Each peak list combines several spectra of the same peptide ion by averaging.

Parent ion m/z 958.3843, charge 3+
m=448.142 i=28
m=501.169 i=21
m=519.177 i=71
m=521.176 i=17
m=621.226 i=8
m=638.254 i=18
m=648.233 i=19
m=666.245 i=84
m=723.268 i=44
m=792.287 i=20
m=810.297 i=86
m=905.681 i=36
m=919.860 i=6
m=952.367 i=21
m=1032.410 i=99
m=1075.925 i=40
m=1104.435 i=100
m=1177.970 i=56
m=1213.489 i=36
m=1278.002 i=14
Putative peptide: SAC(+57.02)EAFGSPEYC(+57.02)C(+57.02)TGAHGGPNTC(+57.02)GPTK (uncertain, 60%); or something unlisted (uncertain, 40%)
Marked peaks: 448.142 = b4, 501.169 = b5-H2O, 519.177 = b5, 638.254 = a6, 648.233 = b6-H2O, 666.245 = b6, 723.268 = b7, 792.287 = b8-H2O, 810.297 = b8, 905.681 = y25+++, 952.367 = p-H2O+++, 1032.410 = y19++, 1075.925 = y20++, 1104.435 = y21++, 1177.970 = y22++, 1213.489 = y23++, 1278.002 = y24++

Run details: Origin (species): Zea mays. The experiment used CID for fragmentation.